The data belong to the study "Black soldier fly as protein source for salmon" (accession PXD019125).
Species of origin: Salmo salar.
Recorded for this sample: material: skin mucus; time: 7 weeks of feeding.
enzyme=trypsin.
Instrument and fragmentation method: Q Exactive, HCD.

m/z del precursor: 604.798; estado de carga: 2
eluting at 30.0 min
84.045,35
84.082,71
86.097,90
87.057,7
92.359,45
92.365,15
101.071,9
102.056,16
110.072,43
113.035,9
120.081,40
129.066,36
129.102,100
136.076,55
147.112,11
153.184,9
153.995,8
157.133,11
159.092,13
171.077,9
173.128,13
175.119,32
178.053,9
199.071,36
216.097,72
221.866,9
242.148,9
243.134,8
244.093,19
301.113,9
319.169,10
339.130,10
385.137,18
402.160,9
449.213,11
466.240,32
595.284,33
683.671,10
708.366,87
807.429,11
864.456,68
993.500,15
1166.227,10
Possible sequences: {"TNEGVIEFGSR": "99%"}
Mods: none
Formula: C51H81N15O19
Explained intensity: 56%
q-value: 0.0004
Observed mass: 1207.581 Da
Fragment matches: 175.119 y1, 319.169 y3, 466.240 y4, 595.284 y5, 708.366 y6, 807.429 y7, 864.456 y8, 993.500 y9, 216.097 b2, 402.160 b4, 449.213 y4-NH3, 199.071 b2-NH3, 385.137 b4-NH3, 243.134 internal-IE, 244.093 internal-NE, 301.113 internal-NEG, 84.045 E-H2O immonium, 86.097 L/I immonium, 87.057 N immonium, 102.056 E immonium, 120.081 F immonium